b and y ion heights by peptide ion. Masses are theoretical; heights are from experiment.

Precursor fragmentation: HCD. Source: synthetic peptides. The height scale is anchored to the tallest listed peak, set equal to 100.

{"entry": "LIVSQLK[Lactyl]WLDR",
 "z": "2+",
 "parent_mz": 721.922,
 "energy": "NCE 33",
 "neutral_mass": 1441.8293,
 "mass": [175.119, 227.175, 290.146, 326.244, 403.230, 413.276, 541.334, 589.309, 789.425, 902.509, 1030.568, 1117.600, 1216.668],
 "rel_int": [42, 73, 14, 7, 12, 4, 4, 43, 51, 42, 23, 100, 96],
 "label": ["y1", "b2", "y2", "b3", "y3", "b4", "b5", "y4", "y5", "y6", "y7", "y8", "y9"]}

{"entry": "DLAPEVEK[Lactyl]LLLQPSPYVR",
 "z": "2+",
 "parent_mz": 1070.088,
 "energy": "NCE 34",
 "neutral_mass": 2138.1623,
 "mass": [175.119, 229.118, 300.155, 534.303, 718.388, 846.447, 959.531, 1072.615, 1185.699, 1385.815, 1514.858, 1840.021],
 "rel_int": [48, 54, 10, 17, 100, 53, 44, 47, 24, 24, 26, 17],
 "label": ["y1", "b2", "b3", "y4", "y6", "y7", "y8", "y9", "y10", "y11", "y12", "y15"]}

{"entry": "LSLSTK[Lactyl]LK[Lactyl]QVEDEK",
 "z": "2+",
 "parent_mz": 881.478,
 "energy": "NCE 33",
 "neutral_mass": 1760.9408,
 "mass": [147.113, 201.123, 276.155, 314.207, 391.182, 401.239, 502.287, 520.225, 530.780, 619.293, 630.838, 681.362, 702.403, 724.878, 747.352, 781.420, 815.487, 947.468, 1015.603, 1060.552, 1143.662, 1260.668, 1361.716, 1448.748, 1561.832, 1648.864],
 "rel_int": [17, 44, 26, 21, 31, 12, 13, 43, 1, 46, 8, 5, 13, 2, 48, 1, 6, 100, 2, 93, 2, 48, 40, 52, 7, 4],
 "label": ["y1", "b2", "y2", "b3", "y3", "b4", "b5", "y4", "y8^2", "y5", "y9^2", "y10^2", "b6", "y11^2", "y6", "y12^2", "b7", "y7", "b8", "y8", "b9", "y9", "y10", "y11", "y12", "y13"]}

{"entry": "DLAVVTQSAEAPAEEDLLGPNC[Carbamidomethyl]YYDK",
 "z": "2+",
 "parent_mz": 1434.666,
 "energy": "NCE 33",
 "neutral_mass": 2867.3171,
 "mass": [229.118, 300.155, 399.224, 498.292, 959.393, 1016.414],
 "rel_int": [30, 100, 71, 31, 45, 100],
 "label": ["b2", "b3", "b4", "b5", "y7", "y8"]}

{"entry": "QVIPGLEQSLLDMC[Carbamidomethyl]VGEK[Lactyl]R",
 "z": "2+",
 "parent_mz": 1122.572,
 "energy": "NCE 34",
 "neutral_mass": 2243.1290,
 "mass": [175.119, 228.134, 341.218, 375.235, 561.299, 660.367, 1179.550],
 "rel_int": [37, 79, 19, 35, 22, 9, 100],
 "label": ["y1", "b2", "b3", "y2", "y4", "y5", "y9"]}

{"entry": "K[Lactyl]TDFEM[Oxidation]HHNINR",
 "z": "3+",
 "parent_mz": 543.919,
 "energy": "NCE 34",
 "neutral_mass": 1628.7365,
 "mass": [175.119, 289.162, 302.171, 327.178, 395.707, 402.246, 417.198, 469.225, 516.289, 533.746, 607.280, 653.348, 664.794, 715.318, 790.407, 937.442],
 "rel_int": [43, 40, 23, 37, 37, 24, 17, 22, 90, 11, 31, 100, 54, 67, 42, 9],
 "label": ["y1", "y2", "b2", "y5^2", "y6^2", "y3", "b3", "y7^2", "y4", "y8^2", "y9^2", "y5", "y10^2", "y11^2", "y6", "y7"]}

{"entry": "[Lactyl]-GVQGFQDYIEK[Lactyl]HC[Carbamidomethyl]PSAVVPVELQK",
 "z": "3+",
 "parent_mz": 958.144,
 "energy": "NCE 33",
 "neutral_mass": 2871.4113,
 "mass": [147.113, 229.118, 275.171, 357.177, 357.213, 388.255, 414.198, 456.282, 517.298, 561.267, 616.366, 713.419, 804.352, 812.488, 911.556, 982.593, 1069.625, 1080.500, 1166.678, 1258.628],
 "rel_int": [12, 48, 10, 29, 5, 17, 65, 6, 16, 10, 2, 100, 4, 20, 10, 6, 5, 6, 34, 2],
 "label": ["y1", "b2", "y2", "b3", "y6^2", "y3", "b4", "y8^2", "y4", "b5", "y5", "y6", "b7", "y7", "y8", "y9", "y10", "b9", "y11", "y21^2"]}

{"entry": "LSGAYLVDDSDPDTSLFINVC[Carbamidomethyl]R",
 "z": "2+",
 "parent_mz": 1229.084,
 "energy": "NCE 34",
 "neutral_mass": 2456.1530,
 "mass": [175.119, 201.123, 258.145, 329.182, 335.150, 434.218, 492.245, 548.261, 605.329, 661.332, 661.345, 808.413, 921.497, 934.452, 1008.530, 1109.577, 1224.604, 1321.657, 1436.684, 1523.716, 1638.743, 1753.770, 1852.838],
 "rel_int": [34, 7, 14, 27, 25, 11, 50, 39, 9, 17, 17, 27, 14, 8, 11, 35, 4, 100, 12, 13, 9, 7, 9],
 "label": ["y1", "b2", "b3", "b4", "y2", "y3", "b5", "y4", "b6", "y11^2", "y5", "y6", "y7", "b9", "y8", "y9", "y10", "y11", "y12", "y13", "y14", "y15", "y16"]}

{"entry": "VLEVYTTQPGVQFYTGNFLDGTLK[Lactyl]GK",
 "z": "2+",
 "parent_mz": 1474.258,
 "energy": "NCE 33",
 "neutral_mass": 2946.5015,
 "mass": [147.113, 204.134, 213.160, 342.202, 404.250, 441.271, 517.334, 604.334, 618.382, 675.404, 705.382, 790.430, 806.429, 903.515, 934.488, 1007.518, 1050.583, 1071.547, 1164.626, 1187.631, 1221.647, 1322.695, 1485.758, 1632.827, 1760.885],
 "rel_int": [2, 13, 45, 100, 36, 34, 18, 15, 8, 47, 5, 24, 3, 14, 6, 5, 10, 2, 4, 1, 19, 17, 11, 9, 3],
 "label": ["y1", "y2", "b2", "b3", "y3", "b4", "y4", "b5", "y5", "y6", "b6", "y7", "b7", "y8", "b8", "y18^2", "y9", "y19^2", "y10", "b11", "y11", "y12", "y13", "y14", "y15"]}

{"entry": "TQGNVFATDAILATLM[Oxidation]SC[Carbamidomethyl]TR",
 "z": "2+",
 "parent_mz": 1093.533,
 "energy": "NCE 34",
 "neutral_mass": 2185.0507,
 "mass": [175.119, 230.114, 287.135, 401.178, 500.246],
 "rel_int": [100, 87, 36, 53, 36],
 "label": ["y1", "b2", "b3", "b4", "b5"]}

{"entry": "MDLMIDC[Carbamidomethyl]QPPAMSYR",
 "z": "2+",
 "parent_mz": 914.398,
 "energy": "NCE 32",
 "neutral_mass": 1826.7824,
 "mass": [175.119, 247.075, 338.182, 360.159, 411.202, 425.214, 475.232, 491.199, 556.255, 604.283, 627.292, 669.302, 719.310, 724.345, 791.365, 821.397, 879.341, 949.456, 1007.399, 1109.487, 1201.505, 1224.514, 1337.598, 1468.638, 1696.749],
 "rel_int": [26, 28, 5, 85, 2, 13, 1, 15, 12, 2, 3, 1, 6, 8, 1, 100, 1, 12, 1, 19, 1, 36, 11, 3, 1],
 "label": ["y1", "b2", "y2", "b3", "y7^2", "y3", "y8^2", "b4", "y4", "b5", "y5", "y11^2", "b6", "y6", "y13^2", "y7", "b7", "y8", "b8", "y9", "b10", "y10", "y11", "y12", "y14"]}

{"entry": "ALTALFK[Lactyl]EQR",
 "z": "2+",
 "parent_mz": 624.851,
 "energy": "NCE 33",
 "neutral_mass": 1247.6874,
 "mass": [175.119, 185.128, 286.176, 303.178, 357.213, 390.206, 432.220, 446.748, 470.297, 632.336, 779.405, 892.489, 963.526, 1064.573],
 "rel_int": [20, 31, 25, 18, 14, 7, 19, 5, 3, 44, 100, 70, 47, 66],
 "label": ["y1", "b2", "b3", "y2", "b4", "y5^2", "y3", "y6^2", "b5", "y4", "y5", "y6", "y7", "y8"]}

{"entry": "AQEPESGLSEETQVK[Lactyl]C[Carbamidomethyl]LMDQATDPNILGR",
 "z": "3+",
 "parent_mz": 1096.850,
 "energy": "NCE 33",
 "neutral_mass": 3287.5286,
 "mass": [175.119, 200.103, 232.140, 329.146, 345.224, 458.309, 555.241, 572.352, 642.273, 669.404, 784.431, 812.378, 885.479, 899.411, 956.516, 1084.575, 1157.496, 1199.601, 1330.642, 1386.602, 1443.726, 1485.670],
 "rel_int": [9, 11, 14, 7, 20, 4, 2, 1, 2, 100, 15, 11, 21, 3, 15, 12, 8, 22, 15, 5, 6, 7],
 "label": ["y1", "b2", "y2", "b3", "y3", "y4", "b5", "y5", "b6", "y6", "y7", "b8", "y8", "b9", "y9", "y10", "b11", "y11", "y12", "b13", "y13", "b14"]}

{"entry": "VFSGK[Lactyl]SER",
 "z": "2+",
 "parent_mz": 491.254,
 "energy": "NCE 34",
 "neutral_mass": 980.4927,
 "mass": [175.119, 247.144, 296.158, 296.160, 304.162, 368.185, 391.194, 391.198, 441.719, 591.310, 591.314, 648.331, 735.363, 882.432],
 "rel_int": [8, 10, 1, 1, 1, 1, 7, 7, 1, 4, 4, 20, 100, 27],
 "label": ["y1", "b2", "y4^2", "b5^2", "y2", "y6^2", "y3", "b4", "y7^2", "y4", "b5", "y5", "y6", "y7"]}